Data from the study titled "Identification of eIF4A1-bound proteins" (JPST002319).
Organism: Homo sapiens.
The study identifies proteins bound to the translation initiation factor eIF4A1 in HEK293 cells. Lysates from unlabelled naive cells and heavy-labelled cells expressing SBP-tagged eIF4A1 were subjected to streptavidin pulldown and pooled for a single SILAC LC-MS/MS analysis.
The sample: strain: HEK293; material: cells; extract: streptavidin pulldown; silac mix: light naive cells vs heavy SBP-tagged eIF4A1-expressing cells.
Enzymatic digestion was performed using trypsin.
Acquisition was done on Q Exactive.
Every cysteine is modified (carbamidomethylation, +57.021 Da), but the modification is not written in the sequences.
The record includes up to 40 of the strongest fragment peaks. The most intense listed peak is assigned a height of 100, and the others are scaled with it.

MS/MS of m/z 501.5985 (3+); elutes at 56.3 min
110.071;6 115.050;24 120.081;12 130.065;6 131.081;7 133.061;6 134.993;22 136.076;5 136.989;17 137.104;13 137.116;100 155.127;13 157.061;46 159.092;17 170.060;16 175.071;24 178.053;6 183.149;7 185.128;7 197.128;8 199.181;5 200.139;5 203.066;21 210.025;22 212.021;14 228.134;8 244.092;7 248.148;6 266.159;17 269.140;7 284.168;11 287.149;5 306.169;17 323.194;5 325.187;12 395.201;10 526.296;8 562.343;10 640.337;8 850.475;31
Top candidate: SDQWK[+8.0142]PLNLEEK[+8.0142] (firm, 99%)
PTMs: a heavy SILAC label on K5 and a heavy SILAC label on K12
Theoretical neutral mass: 1501.7748 Da
Mass error: -0.7 ppm
Matched intensity: 46%
From protein: Eukaryotic translation initiation factor 4 gamma 1 (EIF4G1, Q04637)
Protein's organism: Homo sapiens
Measured neutral mass: 1501.774 Da
Ion assignments: {"y1-H2O": 137.116, "y1": 155.127, "W immonium": 159.092, "a2": 175.071, "b2": 203.066, "y2-H2O": 266.159, "y2": 284.168, "int(PLN)": 325.187, "y3-H2O": 395.201, "y4": 526.296, "y5": 640.337, "y7": 850.475}